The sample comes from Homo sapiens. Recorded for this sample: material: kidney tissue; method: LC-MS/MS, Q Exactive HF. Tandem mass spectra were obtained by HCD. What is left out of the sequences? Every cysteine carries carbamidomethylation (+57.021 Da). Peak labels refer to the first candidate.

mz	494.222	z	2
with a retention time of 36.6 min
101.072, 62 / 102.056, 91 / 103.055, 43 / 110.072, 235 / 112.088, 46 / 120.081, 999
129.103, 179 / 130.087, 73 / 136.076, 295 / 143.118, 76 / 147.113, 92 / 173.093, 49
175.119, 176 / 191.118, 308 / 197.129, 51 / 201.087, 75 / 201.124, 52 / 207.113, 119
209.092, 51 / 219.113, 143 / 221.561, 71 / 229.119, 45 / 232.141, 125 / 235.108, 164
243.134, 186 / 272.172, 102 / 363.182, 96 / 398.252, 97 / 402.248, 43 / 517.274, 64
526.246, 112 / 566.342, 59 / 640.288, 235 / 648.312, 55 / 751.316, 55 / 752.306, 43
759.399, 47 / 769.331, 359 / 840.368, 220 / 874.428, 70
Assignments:
y1 +R 175.119
y2 +G 232.141
y3 +M 363.182
y4 +Y 526.246
y5 +N 640.288
y6 +E 769.331
y7 +A 840.368
b2 +FA 219.113
y6-H2O 751.316
y6-NH3 752.306
a2 191.118
internal AE-CO 173.093
internal AE 201.087
immonium E 102.056
immonium R-NH3 112.088
immonium F 120.081
immonium Y 136.076
Peptide call: FAENYMGR
Probability: 0.99
Other possibilities: none in contention
PTMs: none; Monoisotopic mass: 986.4280 Da; Matched intensity: 63%; Protein: Trifunctional enzyme subunit beta, mitochondrial (HADHB, P55084); Position in protein: 398-405; Taxon: Homo sapiens; Neutral mass: 986.429 Da